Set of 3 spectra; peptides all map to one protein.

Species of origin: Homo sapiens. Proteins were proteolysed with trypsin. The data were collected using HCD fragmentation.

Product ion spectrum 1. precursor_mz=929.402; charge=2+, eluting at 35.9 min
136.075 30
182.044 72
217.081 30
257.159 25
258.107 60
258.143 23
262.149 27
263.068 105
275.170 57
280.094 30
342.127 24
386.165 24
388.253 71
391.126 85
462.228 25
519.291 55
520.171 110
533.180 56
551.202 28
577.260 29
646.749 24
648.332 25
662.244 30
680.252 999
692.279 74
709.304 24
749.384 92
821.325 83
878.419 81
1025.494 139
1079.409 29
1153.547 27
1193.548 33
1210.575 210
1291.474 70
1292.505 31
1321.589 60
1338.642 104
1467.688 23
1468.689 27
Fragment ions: y2-H2O = 257.159 | int. QE = 258.107 | y2-NH3 = 258.143 | b2 = 263.068 | y2 = 275.170 | int. QEQ = 386.165 | y3 = 388.253 | b3 = 391.126 | y4 = 519.291 | b4 = 520.171 | y5 = 648.332 | y6 = 749.384 | y7 = 878.419 | y8 = 1025.494 | y9 = 1153.547 | y10-NH3 = 1193.548 | y10 = 1210.575 | y11-NH3 = 1321.589 | y11 = 1338.642 | y12 = 1467.688 | y12 M+1 = 1468.689
Proposed peptide: DM[+15.9949]QEQGQFETEMLQK (0.99)

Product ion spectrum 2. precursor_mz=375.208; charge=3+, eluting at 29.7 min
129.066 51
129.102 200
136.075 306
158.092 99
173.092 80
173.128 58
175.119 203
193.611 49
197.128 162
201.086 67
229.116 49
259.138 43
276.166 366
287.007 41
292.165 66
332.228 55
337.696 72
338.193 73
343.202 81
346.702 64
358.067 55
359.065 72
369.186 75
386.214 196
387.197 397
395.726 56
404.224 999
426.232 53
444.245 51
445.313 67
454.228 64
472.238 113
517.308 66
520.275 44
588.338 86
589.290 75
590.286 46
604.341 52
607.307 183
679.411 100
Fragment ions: imm(Y) = 136.075 | y1-NH3 = 158.092 | y1 = 175.119 | y3-H2O++ = 193.611 | int. LD = 229.116 | y2-NH3 = 259.138 | y2 = 276.166 | b2 = 292.165 | y3-H2O = 386.214 | y3-NH3 = 387.197 | y3 = 404.224 | int. KLDS = 444.245 | y4 = 517.308 | b4 = 520.275 | b5-NH3 = 590.286 | y5 = 604.341 | b5 = 607.307
Proposed peptide: YKLDSLQTR (0.98)

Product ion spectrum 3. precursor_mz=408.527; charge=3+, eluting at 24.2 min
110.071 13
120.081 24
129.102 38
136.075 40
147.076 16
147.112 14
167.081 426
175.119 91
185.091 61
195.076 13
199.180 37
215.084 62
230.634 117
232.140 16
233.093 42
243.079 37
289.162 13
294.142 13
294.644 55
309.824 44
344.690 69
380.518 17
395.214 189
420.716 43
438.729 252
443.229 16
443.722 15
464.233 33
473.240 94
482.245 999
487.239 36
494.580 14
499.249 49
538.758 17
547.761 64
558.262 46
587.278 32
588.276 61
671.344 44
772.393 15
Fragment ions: y1 = 175.119 | y3++ = 230.634 | a2 = 233.093 | b2-H2O = 243.079 | y5++ = 344.690 | y6++ = 395.214 | y7++ = 438.729 | y8-H2O++ = 473.240 | y8++ = 482.245 | y9-H2O++ = 538.758 | y9++ = 547.761 | y4-NH3 = 558.262 | y5-NH3 = 671.344 | y6-NH3 = 772.393
Proposed peptide: EMSSTLDRER (0.99)

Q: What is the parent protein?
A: A-kinase anchor protein 9 (AKAP9, Q99996).